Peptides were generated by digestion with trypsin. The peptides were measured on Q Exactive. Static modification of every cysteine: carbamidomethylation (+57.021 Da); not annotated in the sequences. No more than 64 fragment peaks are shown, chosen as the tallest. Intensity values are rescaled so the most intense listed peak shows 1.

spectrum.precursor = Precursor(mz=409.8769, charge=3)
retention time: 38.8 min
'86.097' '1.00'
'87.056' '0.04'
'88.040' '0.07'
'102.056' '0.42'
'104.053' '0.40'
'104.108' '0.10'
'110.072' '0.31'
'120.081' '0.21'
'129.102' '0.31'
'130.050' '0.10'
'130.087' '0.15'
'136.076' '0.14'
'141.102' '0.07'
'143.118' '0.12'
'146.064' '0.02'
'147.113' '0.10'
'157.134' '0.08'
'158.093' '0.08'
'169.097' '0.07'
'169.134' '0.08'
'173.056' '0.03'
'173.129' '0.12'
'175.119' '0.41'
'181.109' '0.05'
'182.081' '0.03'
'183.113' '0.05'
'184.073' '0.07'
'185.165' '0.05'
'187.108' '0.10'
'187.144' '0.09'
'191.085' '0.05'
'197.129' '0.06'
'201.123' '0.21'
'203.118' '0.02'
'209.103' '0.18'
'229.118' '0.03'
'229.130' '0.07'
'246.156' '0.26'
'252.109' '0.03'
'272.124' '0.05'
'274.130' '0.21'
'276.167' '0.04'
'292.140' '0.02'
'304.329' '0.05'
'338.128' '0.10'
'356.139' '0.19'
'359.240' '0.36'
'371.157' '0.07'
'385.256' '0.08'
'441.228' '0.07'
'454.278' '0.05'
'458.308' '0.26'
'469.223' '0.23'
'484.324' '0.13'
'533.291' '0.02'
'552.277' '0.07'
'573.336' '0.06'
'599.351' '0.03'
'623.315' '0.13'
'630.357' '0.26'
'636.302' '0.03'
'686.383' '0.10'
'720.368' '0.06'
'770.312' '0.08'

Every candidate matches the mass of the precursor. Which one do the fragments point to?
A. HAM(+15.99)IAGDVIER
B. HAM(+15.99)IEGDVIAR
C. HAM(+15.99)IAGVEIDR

It's B: HAM(+15.99)IEGDVIAR. Matched b and y fragment ions: 4 for A, 10 for B and 4 for C.

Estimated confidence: near certain
Peaks accounted for:
m/z 86.10: immonium L/I
m/z 88.04: immonium D
m/z 102.06: immonium E
m/z 104.05: immonium M
m/z 110.07: immonium H
m/z 158.09: y1-NH3
m/z 173.06: int GD
m/z 175.12: y1
m/z 181.11: a2
m/z 209.10: b2
m/z 229.13: y2-NH3
m/z 246.16: y2
m/z 272.12: int GDV
m/z 292.14: b3-CH4SO
m/z 338.13: b3-H2O
m/z 356.14: b3
m/z 359.24: y3
m/z 441.23: a4
m/z 458.31: y4
m/z 469.22: b4
m/z 573.34: y5
m/z 630.36: y6
m/z 770.31: b7